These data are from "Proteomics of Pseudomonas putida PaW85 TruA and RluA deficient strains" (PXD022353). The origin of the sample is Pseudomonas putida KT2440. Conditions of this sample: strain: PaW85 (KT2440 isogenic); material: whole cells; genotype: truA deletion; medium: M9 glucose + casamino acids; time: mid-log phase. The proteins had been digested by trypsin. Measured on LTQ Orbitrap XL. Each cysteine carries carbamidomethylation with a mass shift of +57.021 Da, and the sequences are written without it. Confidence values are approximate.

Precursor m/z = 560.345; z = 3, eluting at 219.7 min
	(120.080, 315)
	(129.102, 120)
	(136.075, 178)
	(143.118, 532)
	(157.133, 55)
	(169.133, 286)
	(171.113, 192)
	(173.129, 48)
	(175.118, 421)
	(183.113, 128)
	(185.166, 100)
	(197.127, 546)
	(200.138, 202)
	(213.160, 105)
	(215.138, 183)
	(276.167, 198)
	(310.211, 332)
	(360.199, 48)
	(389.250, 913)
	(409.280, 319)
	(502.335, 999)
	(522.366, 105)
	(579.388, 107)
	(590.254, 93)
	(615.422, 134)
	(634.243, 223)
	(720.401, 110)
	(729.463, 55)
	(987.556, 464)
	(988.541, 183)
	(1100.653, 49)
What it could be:
  GLPVLVIGGGSNLLLTR (prob. 99%)
Chemical formula: C76H135N21O21; Calculated mass: 1678.0141 Da; Protein: UDP-N-acetylenolpyruvoylglucosamine reductase (murB, Q88LM5); Organism: Pseudomonas putida; Precursor neutral mass: 1678.013 Da; Order not shown by the fragments: G1-L2, P3-V6, G8-S11
Peak identities:
- 175.118: y1
- 276.167: y2
- 389.250: y3
- 502.335: y4
- 615.422: y5
- 729.463: y6
- 987.556: y10
- 1100.653: y11
- 171.113: b2
- 579.388: b6
- 143.118: a2
- 169.133: internal PV-CO
- 185.166: internal VL-CO
- 197.127: internal PV
- 213.160: internal VL
- 215.138: internal LT
- 310.211: internal LPV
- 409.280: internal PVLV
- 522.366: internal PVLVI